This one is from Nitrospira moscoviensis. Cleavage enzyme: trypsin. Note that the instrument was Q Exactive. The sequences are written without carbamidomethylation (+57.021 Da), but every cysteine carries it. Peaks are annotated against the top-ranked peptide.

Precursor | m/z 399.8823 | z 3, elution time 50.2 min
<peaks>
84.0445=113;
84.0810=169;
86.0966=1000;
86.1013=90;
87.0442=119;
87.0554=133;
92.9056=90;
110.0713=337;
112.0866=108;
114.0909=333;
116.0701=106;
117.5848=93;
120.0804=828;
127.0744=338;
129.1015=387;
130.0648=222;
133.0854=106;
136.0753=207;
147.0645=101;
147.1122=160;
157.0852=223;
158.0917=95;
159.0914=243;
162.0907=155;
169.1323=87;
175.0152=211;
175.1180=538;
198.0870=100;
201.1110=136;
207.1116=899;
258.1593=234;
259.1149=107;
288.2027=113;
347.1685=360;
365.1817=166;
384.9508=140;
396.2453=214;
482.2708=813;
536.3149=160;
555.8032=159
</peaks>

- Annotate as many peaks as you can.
  y1+ = 175.1180, y2+ = 288.2027, y4+ = 536.3149, y6++ = 396.2453, y8++ = 482.2708, y9++ = 555.8032, y1-NH3+ = 158.0917, a2+ = 207.1116, immonium L/I = 86.0966, immonium R-NH3 = 112.0866, immonium F = 120.0804

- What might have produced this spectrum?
    SFGDRVTFLR: 0.99

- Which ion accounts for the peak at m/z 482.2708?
  The peak at m/z 482.2708 is assigned to y8++, which represents the last 8 residues (GDRVTFLR), charge 2+.

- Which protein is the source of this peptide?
  corrinoid adenosyltransferase (cobO, A0A0K2GCC1), residues 80 to 89.

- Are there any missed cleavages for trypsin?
  n = 1; after R5.

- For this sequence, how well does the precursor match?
  The error is -4.3 ppm, given a calculated m/z of 399.8840.